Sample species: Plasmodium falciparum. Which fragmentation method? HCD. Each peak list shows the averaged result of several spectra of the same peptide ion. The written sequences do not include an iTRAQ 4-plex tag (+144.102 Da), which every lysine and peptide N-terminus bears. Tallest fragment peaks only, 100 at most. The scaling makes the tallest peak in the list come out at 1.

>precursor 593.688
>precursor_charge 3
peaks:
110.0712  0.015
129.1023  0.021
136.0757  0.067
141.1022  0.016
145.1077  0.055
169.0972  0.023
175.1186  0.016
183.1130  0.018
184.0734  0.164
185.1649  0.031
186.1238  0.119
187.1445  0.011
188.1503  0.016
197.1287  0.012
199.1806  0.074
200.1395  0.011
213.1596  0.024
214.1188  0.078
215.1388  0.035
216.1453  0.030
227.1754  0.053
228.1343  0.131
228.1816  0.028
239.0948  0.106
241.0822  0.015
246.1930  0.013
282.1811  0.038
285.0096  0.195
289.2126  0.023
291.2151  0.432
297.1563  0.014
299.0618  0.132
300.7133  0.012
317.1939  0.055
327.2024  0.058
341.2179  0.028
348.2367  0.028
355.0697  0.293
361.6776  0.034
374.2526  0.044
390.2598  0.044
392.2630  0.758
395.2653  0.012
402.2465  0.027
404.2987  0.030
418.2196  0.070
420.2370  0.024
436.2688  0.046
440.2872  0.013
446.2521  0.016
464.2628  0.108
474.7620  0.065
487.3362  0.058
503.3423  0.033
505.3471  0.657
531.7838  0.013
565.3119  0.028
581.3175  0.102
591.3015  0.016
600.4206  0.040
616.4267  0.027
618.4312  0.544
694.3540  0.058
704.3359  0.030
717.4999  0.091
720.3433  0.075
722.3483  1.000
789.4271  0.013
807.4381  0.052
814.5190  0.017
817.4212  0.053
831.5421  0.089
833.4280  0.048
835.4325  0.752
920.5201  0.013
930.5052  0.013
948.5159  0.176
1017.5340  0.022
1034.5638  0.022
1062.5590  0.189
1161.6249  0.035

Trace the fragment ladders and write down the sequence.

With a charge of 3+, the precursor at m/z 593.688 amounts to 1778.042 Da as a neutral molecule.

y series, reading in from the C-terminus, initial value water plus a proton (19.018):
y1 291.2151: +272.1973 = K(+144.10)
y2 392.2630: +101.0479 = T
y3 505.3471: +113.0841 = L/I
y4 618.4312: +113.0841 = L/I
y5 717.4999: +99.0687 = V
y6 831.5421: +114.0422 = N
Whole peptide (MH+) minus the last y ion: 947.51 = a gap, not read here

With a proton (1.007) as the starting point, the b ladder from the N-terminus reads:
b1 216.1453: +215.1380 = A with the terminal +144.10
b2 317.1939: +101.0486 = T
b3 464.2628: +147.0689 = F
b5 722.3483: +258.0855 = possibly E + E
b6 835.4325: +113.0842 = L/I
b7 948.5159: +113.0834 = L/I
b8 1062.5590: +114.0431 = N
b9 1161.6249: +99.0659 = V

Putting the steps together: ATF<258.0855>LLNVLLTK. This is not a full sequence. Read L as L or I.

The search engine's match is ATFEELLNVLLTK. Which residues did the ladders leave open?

Gap 258.0855 -> EE (258.085)
Peptide mass: 1778.043 Da (calculated).

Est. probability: 0.99
Fragment matches:
145.1077,whole tag
185.1649,int. VL-CO
186.1238,int. NV-CO
187.1445,int. LT-CO
188.1503,a1+
197.1287,int. LT-H2O
199.1806,int. LL-CO
200.1395,int. LN-CO
213.1596,int. VL
214.1188,int. NV
215.1388,int. LT
216.1453,b1+
227.1754,int. LL
228.1343,int. LN
291.2151,y1+
300.7133,y4-H2O++
317.1939,b2+
327.2024,int. LNV
341.2179,int. LLN
374.2526,y2-H2O+
392.2630,y2+
436.2688,a3+
440.2872,int. LLNV
446.2521,b3-H2O+
464.2628,b3+
487.3362,y3-H2O+
505.3471,y3+
600.4206,y4-H2O+
618.4312,y4+
694.3540,a5+
704.3359,b5-H2O+
717.4999,y5+
722.3483,b5+
807.4381,a6+
814.5190,y6-NH3+
817.4212,b6-H2O+
831.5421,y6+
835.4325,b6+
920.5201,a7+
930.5052,b7-H2O+
948.5159,b7+
1034.5638,a8+
1062.5590,b8+
1161.6249,b9+